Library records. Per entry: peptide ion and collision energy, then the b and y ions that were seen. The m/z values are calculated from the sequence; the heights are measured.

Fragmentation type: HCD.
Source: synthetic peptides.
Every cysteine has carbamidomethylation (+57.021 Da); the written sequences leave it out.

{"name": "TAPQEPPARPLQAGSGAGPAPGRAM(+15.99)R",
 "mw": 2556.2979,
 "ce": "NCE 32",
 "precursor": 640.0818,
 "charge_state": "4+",
 "masses": [173.092, 175.119, 270.145, 352.187, 398.203, 436.232, 464.743, 500.261, 527.246, 528.772, 572.288, 589.313, 600.799, 612.992, 636.317, 645.343, 677.694, 720.708, 763.394, 774.404, 795.745, 805.415],
 "heights": [7, 2, 1, 1, 1, 1, 1, 1, 2, 1, 1, 1, 2, 1, 3, 9, 100, 31, 11, 6, 15, 2],
 "assignment": ["b2", "y1", "b3", "y6++", "b4", "y8++", "y9++", "y10++", "b5", "y11++", "y12++", "y18+++", "y13++", "y19+++", "y14++", "y20+++", "y21+++", "y22+++", "y23+++", "y7", "y24+++", "y17++"]}

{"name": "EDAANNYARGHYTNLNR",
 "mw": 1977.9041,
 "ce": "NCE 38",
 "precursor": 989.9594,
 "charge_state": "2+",
 "masses": [175.119, 245.077, 289.162, 316.114, 387.151, 402.246, 516.289, 600.263, 617.337, 682.845, 732.319, 739.866, 780.400, 867.925, 917.459, 925.438, 974.480, 1199.519],
 "heights": [58, 18, 12, 17, 5, 7, 5, 6, 15, 12, 4, 4, 21, 100, 18, 5, 44, 5],
 "assignment": ["y1", "b2", "y2", "b3", "b4", "y3", "y4", "b11++", "y5", "y11++", "b13++", "y12++", "y6", "y15++", "y7", "y16++", "y8", "b11"]}

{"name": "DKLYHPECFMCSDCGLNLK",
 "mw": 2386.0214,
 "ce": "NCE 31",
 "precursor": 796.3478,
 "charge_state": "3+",
 "masses": [147.113, 244.129, 260.197, 357.213, 374.240, 442.219, 487.324, 520.277, 522.234, 533.736, 544.345, 595.769, 657.336, 661.289, 704.376, 819.403, 865.854, 883.431, 906.435, 934.383, 1043.462, 1066.466, 1072.457, 1190.530, 1197.506, 1321.570, 1344.574],
 "heights": [38, 23, 25, 27, 44, 5, 5, 6, 28, 15, 29, 28, 100, 24, 53, 50, 32, 8, 100, 14, 6, 96, 8, 26, 34, 18, 8],
 "assignment": ["y1", "b2", "y2", "b3", "y3", "b7++", "y4", "b4", "b8++", "y9++", "y5", "b9++", "b5", "b10++", "y6", "y7", "y14++", "b7", "y8", "y15++", "b8", "y9", "y17++", "b9", "y10", "b10", "y11"]}

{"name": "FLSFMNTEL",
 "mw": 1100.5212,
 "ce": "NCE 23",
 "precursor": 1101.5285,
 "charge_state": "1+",
 "masses": [476.235, 607.276, 626.301, 740.344, 841.376, 841.391, 970.434],
 "heights": [18, 37, 55, 39, 100, 100, 63],
 "assignment": ["y4", "y5", "b5", "b6", "y7", "b7", "b8"]}

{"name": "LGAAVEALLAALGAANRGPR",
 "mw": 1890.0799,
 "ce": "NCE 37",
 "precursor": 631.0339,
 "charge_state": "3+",
 "masses": [171.113, 175.119, 242.150, 243.151, 313.187, 329.193, 491.781, 527.299, 583.841, 640.383, 675.902, 740.423, 741.411, 789.957, 798.433, 825.476, 911.517, 1053.591],
 "heights": [11, 9, 42, 5, 16, 9, 8, 9, 21, 26, 49, 100, 41, 67, 7, 18, 6, 7],
 "assignment": ["b2", "y1", "b3", "y4++", "b4", "y3", "y10++", "y11++", "y12++", "y13++", "y14++", "y15++", "y7", "y16++", "y8", "y17++", "y9", "y11"]}

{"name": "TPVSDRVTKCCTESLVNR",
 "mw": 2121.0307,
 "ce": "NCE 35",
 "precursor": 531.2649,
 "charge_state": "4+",
 "masses": [175.119, 194.619, 199.108, 289.162, 298.176, 388.230, 469.224, 500.235, 501.314, 541.608, 588.346, 608.961, 641.984, 717.389, 755.405, 818.437, 856.452, 912.938, 962.472, 978.467, 1138.498],
 "heights": [66, 2, 16, 23, 4, 55, 4, 4, 31, 7, 100, 44, 65, 43, 7, 26, 4, 24, 11, 13, 5],
 "assignment": ["y1", "y3++", "b2", "y2", "b3", "y3", "b12+++", "b5", "y4", "y13+++", "y5", "y15+++", "y16+++", "y6", "b7", "y7", "b8", "y15++", "y16++", "y8", "y9"]}

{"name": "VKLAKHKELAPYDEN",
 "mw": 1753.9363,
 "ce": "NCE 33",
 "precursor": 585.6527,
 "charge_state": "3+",
 "masses": [133.061, 228.171, 262.103, 341.255, 403.274, 412.292, 467.795, 524.337, 540.194, 540.387, 559.856, 608.382, 637.246, 677.446, 689.914, 707.852, 708.284, 747.427, 764.394, 805.541, 811.949, 828.441, 934.583, 1047.667, 1118.704],
 "heights": [100, 16, 6, 6, 1, 4, 2, 4, 1, 4, 39, 12, 9, 2, 21, 1, 1, 50, 5, 1, 36, 2, 1, 3, 13],
 "assignment": ["y1", "b2", "y2", "b3", "b7++", "b4", "b8++", "b9++", "y4", "b5", "b10++", "b11++", "y5", "b6", "b12++", "y12++", "y6", "b13++", "y13++", "b7", "b14++", "y14++", "b8", "b9", "b10"]}

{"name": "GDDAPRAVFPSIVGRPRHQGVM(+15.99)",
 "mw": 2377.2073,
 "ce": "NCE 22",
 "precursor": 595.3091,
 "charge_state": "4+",
 "masses": [166.053, 173.056, 288.083, 342.159, 359.120, 391.693, 422.568, 465.227, 483.930, 513.754, 527.272, 532.952, 557.270, 576.806, 613.812, 633.348, 643.678, 663.346, 674.039, 676.864, 683.311, 686.364, 697.718, 725.391, 736.060, 738.394, 769.907, 774.403, 782.379, 798.925, 929.448, 1113.532],
 "heights": [8, 9, 8, 2, 5, 12, 2, 21, 97, 6, 6, 19, 3, 15, 1, 12, 2, 1, 31, 23, 3, 2, 11, 100, 32, 10, 1, 1, 25, 11, 30, 1],
 "assignment": ["y1", "b2", "b3", "b7++", "b4", "b8++", "y11+++", "b9++", "y13+++", "b10++", "y9++", "y14+++", "b11++", "y10++", "b12++", "y11++", "b18+++", "b13++", "y18+++", "y12++", "b7", "b19+++", "y19+++", "y13++", "y20+++", "b21+++", "b15++", "y21+++", "b8", "y14++", "b9", "b11"]}

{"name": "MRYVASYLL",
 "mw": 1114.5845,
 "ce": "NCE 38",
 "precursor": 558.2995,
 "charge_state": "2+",
 "masses": [132.102, 245.186, 288.149, 354.679, 451.212, 550.281, 621.318, 708.350, 871.413, 984.497],
 "heights": [38, 25, 11, 2, 6, 12, 19, 91, 100, 12],
 "assignment": ["y1", "y2", "b2", "b6++", "b3", "b4", "b5", "b6", "b7", "b8"]}

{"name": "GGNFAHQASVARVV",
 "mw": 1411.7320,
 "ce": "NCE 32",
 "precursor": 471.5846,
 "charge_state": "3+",
 "masses": [115.050, 118.086, 217.155, 222.650, 229.093, 272.184, 292.632, 315.700, 356.662, 373.256, 376.162, 392.180, 415.248, 444.293, 483.778, 519.296, 543.361, 592.830, 630.393, 649.852, 678.363, 701.430, 783.353, 829.489, 870.385, 966.548, 1037.585],
 "heights": [29, 5, 3, 1, 22, 4, 2, 1, 1, 11, 4, 1, 2, 100, 50, 25, 52, 22, 58, 11, 1, 44, 2, 39, 3, 5, 2],
 "assignment": ["b2", "y1", "y2", "y4++", "b3", "y5++", "b6++", "y6++", "b7++", "y3", "b4", "b8++", "y8++", "y4", "y9++", "y10++", "y5", "y11++", "y6", "y12++", "y13++", "y7", "b8", "y8", "b9", "y9", "y10"]}

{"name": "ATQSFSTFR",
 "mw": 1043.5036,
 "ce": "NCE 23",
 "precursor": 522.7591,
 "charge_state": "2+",
 "masses": [173.092, 175.119, 301.151, 322.187, 329.171, 388.183, 423.235, 436.717, 487.241, 510.267, 535.251, 622.283, 657.336, 723.331, 744.367, 872.426, 973.474],
 "heights": [30, 4, 8, 8, 2, 15, 14, 70, 29, 52, 4, 2, 40, 1, 100, 51, 1],
 "assignment": ["b2", "y1", "b3", "y2", "y5++", "b4", "y3", "y7++", "y8++", "y4", "b5", "b6", "y5", "b7", "y6", "y7", "y8"]}

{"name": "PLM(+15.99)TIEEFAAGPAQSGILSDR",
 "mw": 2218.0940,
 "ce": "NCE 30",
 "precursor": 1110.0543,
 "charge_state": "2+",
 "masses": [175.119, 211.144, 290.146, 358.180, 377.178, 459.227, 490.262, 572.311, 603.346, 660.367, 701.354, 747.400, 830.396, 875.458, 946.495, 977.465, 1043.548, 1048.502, 1100.569, 1119.539, 1171.607, 1176.561, 1242.644, 1389.712, 1472.709, 1518.755, 1647.797, 1760.881, 1861.929],
 "heights": [19, 17, 7, 58, 19, 36, 15, 16, 3, 12, 19, 19, 18, 10, 3, 11, 45, 11, 100, 8, 63, 4, 54, 36, 1, 21, 31, 6, 6],
 "assignment": ["y1", "b2", "y2", "b3", "y3", "b4", "y4", "b5", "y5", "y6", "b6", "y7", "b7", "y8", "y9", "b8", "y10", "b9", "y11", "b10", "y12", "b11", "y13", "y14", "b14", "y15", "y16", "y17", "y18"]}

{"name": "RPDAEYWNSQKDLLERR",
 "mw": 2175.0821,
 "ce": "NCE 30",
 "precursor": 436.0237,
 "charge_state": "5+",
 "masses": [166.114, 175.119, 254.161, 285.138, 287.177, 331.220, 343.719, 369.188, 382.219, 401.233, 420.234, 440.225, 460.263, 465.280, 482.260, 529.309, 536.615, 569.268, 572.825, 629.847, 686.431, 722.886, 732.331, 801.458, 804.418],
 "heights": [10, 24, 34, 1, 2, 7, 33, 100, 11, 8, 20, 74, 3, 9, 31, 8, 27, 36, 40, 83, 4, 25, 2, 1, 2],
 "assignment": ["y2++", "y1", "b2", "b5++", "y4++", "y2", "y5++", "b3", "y9+++", "y6++", "y10+++", "b4", "y3", "y7++", "y11+++", "y8++", "y12+++", "b5", "y9++", "y10++", "y5", "y11++", "b6", "y6", "y12++"]}